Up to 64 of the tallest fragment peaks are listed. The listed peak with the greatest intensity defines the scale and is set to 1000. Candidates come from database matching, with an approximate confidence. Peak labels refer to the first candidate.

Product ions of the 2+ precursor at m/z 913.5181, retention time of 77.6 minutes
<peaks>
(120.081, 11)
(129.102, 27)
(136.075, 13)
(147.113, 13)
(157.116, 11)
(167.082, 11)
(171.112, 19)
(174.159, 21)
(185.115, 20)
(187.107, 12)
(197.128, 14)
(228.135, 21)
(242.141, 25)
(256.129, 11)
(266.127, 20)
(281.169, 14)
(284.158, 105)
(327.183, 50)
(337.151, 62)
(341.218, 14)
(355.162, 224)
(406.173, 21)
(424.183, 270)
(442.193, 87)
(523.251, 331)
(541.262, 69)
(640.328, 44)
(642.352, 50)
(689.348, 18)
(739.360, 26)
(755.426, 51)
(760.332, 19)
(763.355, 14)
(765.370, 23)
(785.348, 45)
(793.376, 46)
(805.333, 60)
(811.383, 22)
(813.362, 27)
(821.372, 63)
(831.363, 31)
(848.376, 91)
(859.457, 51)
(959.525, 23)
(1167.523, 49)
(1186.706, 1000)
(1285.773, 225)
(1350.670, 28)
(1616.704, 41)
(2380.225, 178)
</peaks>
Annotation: y1-H2O at 129.102, y1 at 147.113, int SV at 187.107, int VP at 197.128, a3 at 256.129, int VPS at 284.158, b4-H2O at 337.151, b4 at 355.162, b5-H2O at 424.183, b5 at 442.193, b6-H2O at 523.251, b6 at 541.262, b7 at 640.328, y12 at 1186.706, y13 at 1285.773
Best candidate: Q[-17.0265]ATASVVPSASSLVITALK
Conf.: less likely, 35%
Not ruled out: none close

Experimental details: The digest was prepared with trypsin.